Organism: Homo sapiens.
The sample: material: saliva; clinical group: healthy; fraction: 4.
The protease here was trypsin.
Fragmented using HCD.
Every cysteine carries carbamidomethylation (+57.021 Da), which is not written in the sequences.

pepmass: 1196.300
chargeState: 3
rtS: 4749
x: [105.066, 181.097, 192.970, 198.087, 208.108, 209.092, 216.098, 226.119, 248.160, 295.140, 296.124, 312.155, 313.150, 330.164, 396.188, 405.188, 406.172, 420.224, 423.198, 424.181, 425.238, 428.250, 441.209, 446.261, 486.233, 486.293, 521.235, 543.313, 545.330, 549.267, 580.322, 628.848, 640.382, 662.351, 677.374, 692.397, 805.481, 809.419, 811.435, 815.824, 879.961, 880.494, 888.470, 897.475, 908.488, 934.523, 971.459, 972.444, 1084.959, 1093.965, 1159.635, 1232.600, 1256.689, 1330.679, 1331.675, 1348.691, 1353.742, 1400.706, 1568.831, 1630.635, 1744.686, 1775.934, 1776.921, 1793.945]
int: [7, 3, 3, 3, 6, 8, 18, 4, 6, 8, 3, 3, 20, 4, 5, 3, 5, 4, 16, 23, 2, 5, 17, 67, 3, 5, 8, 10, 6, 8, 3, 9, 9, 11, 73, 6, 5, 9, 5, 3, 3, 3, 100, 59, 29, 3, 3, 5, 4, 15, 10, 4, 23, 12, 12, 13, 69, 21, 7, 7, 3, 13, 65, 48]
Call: [Carbamyl]-QTFTPPPQLQQQQVKQPSQPPPQEIFVPTTK selected as M+1
Estimated probability: 90%
Lower-ranked matches: -
Formula: C162H253N43O49
Monoisotopic mass: 3584.8627 Da
Matched intensity: 60%
From protein: Small proline-rich protein 3 (SPRR3, Q9UBC9)
Residues: 8-38
Measured neutral mass: 3585.878 Da (M+1 peak)
Fragment annotation: 248.160: y2 +TK, 446.261: y4 +PT, 545.330: y5 +V, 692.397: y6 +F, 805.481: y7 +I, 934.523: y8 +E, 1159.635: y10 +PQ, 580.322: y10++, 1256.689: y11 +P, 628.848: y11++, 1353.742: y12 +P, 677.374: y12++, 1568.831: y14 +SQ, 1793.945: y16 +QP, 897.475: y16++, 521.235: b4, 428.250: y4-H2O, 1776.921: y16-NH3, 198.087: int SQ-H2O, 216.098: int SQ, 226.119: int PQ, 295.140: int QPS-H2O, 313.150: int QPS, 420.224: int PPPQ, 441.209: int QPSQ, 549.267: int PPPQE, 662.351: int PPPQEI